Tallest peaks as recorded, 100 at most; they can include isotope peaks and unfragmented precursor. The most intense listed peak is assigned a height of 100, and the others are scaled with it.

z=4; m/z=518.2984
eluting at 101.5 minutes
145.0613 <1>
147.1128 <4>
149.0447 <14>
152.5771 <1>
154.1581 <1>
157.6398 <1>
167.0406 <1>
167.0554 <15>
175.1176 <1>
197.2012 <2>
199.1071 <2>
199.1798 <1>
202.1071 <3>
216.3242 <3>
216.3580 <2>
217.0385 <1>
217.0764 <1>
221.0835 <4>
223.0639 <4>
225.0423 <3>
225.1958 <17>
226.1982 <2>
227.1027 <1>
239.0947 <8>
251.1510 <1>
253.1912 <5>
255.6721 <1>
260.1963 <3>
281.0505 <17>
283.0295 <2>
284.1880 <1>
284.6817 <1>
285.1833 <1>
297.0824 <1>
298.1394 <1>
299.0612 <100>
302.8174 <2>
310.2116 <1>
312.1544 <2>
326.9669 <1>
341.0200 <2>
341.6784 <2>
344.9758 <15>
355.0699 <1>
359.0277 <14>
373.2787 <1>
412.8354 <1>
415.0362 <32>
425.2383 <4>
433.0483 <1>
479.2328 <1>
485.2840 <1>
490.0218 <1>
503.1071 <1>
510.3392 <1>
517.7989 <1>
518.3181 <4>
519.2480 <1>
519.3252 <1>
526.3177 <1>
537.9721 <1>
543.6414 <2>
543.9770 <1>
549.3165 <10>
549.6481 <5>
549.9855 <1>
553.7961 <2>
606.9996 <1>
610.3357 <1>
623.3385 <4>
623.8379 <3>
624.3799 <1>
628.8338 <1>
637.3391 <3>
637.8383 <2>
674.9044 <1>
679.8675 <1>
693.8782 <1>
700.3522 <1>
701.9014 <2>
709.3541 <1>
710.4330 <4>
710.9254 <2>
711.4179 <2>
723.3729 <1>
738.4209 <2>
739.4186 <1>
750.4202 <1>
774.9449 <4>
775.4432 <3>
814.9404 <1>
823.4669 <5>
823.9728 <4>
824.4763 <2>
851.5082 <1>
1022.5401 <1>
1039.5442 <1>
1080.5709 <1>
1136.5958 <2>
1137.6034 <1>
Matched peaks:
- 147.1128: y1+
- 225.1958: a2+
- 226.1982: a2+ isotope
- 253.1912: b2+
- 255.6721: y4++
- 260.1963: y2+
- 310.2116: b3+
- 373.2787: y3+
- 425.2383: b4+
- 510.3392: y4+
- 549.3165: y14+++
- 549.6481: y14+++ isotope
- 549.9855: y14+++ 2nd isotope
- 553.7961: b10++
- 610.3357: b11++
- 624.3799: y5+
- 674.9044: y11++
- 701.9014: y12-NH3++
- 710.4330: y12++
- 738.4209: y6+
- 739.4186: y6+ isotope
- 774.9449: y13++
- 775.4432: y13++ isotope
- 823.4669: y14++
- 823.9728: y14++ isotope
- 824.4763: y14++ 2nd isotope
- 851.5082: y7+
Top hit: (+26.02)-ILGDPEALRDLLNNHILK
Confidence: 0.80
Also possible: another sequence or form, 0.20
Measured neutral mass: 2069.164 Da

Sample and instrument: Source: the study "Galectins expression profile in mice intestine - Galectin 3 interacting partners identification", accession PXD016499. Organism of origin: Mus musculus. The protein sample was treated with trypsin for digestion. Peptides were fragmented with HCD.